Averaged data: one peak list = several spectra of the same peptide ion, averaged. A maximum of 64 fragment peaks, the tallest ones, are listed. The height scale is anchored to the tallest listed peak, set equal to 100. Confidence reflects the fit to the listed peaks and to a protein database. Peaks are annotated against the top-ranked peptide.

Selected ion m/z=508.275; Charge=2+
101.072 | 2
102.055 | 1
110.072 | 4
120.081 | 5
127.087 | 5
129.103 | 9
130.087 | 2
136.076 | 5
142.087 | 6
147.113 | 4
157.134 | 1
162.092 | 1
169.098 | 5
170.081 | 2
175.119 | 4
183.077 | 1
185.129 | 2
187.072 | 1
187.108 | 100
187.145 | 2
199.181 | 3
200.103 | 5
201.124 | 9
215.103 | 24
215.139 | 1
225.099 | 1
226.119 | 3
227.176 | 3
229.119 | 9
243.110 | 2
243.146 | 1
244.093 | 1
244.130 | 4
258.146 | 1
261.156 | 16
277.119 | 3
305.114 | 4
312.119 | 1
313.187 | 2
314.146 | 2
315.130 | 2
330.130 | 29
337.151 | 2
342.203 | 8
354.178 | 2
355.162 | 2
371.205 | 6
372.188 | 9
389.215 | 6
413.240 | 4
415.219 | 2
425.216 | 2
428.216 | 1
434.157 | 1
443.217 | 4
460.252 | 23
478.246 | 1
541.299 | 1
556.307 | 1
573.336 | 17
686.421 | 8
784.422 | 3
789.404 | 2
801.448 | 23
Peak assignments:
- y1+, 147.113
- y2+, 261.156
- y3+, 389.215
- y4+, 460.252
- y5+, 573.336
- y6+, 686.421
- y7+, 801.448
- b2+, 215.103
- b3+, 330.130
- b4+, 443.217
- y1-H2O+, 129.103
- y1-NH3+, 130.087
- y2-H2O+, 243.146
- y2-NH3+, 244.130
- y3-H2O+, 371.205
- y3-NH3+, 372.188
- y7-NH3+, 784.422
- b3-H2O+, 312.119
- a2+, 187.108
- a4+, 415.219
- internal-LA-CO, 157.134
- internal-LA, 185.129
- internal-LL-CO, 199.181
- internal-AQ, 200.103
- internal-DL-CO, 201.124
- internal-LL, 227.176
- internal-DL, 229.119
- internal-QN, 243.110
- internal-LAQ, 313.187
- internal-AQN, 314.146
- internal-DLL, 342.203
- internal-DLLA, 413.240
- imm(Q), 101.072
ID: DVDLLAQNK [99%]
PTMs: none; Formula: C43H74N12O16; Calculated mass: 1014.5346 Da; Explained intensity: 82%; Stretches of unproven order: D1-V2

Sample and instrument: Sample species: Escherichia coli. The data were collected using HCD fragmentation.